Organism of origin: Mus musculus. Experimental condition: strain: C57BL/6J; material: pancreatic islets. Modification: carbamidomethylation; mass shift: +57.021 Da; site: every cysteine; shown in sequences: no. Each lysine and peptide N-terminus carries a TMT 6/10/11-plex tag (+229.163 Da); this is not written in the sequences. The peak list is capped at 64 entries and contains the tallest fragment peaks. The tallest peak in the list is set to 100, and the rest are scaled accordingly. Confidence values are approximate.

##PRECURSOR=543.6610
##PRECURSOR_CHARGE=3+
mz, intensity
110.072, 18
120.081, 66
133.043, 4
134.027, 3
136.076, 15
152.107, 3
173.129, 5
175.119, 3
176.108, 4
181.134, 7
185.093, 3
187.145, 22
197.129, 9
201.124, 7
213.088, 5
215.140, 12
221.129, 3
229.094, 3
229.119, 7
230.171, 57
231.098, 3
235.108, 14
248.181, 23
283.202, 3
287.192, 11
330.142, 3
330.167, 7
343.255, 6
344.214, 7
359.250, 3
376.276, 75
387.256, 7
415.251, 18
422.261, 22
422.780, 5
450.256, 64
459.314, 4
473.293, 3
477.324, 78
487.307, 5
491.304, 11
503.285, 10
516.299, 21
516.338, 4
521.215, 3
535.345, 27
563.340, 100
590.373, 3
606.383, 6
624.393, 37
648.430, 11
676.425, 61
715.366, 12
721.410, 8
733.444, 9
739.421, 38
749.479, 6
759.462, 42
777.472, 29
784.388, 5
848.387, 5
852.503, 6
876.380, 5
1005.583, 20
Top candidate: GYLLTLN[+0.9840]FTK (prob. 99%)
From protein: Lysosome-associated membrane glycoprotein 1 (Lamp1, P11438); Organism: Mus musculus; Stretches of unproven order: none
Marked peaks:
mz,ion
376.28,y1
477.32,y2
624.39,y3
739.42,y4
852.50,y5
287.19,b1
450.26,b2
563.34,b3
676.43,b4
777.47,b5
1005.58,b7
359.25,y1-NH3
459.31,y2-H2O
606.38,y3-H2O
721.41,y4-H2O
759.46,b5-H2O
422.26,a2
535.35,a3
648.43,a4
749.48,a5
187.15,internal LT-CO
197.13,internal LT-H2O
201.12,internal LN[+0.9840]-CO
215.14,internal LT
229.12,internal LN[+0.9840]
330.17,internal TLN[+0.9840]
120.08,immonium F
136.08,immonium Y
230.17,intact tag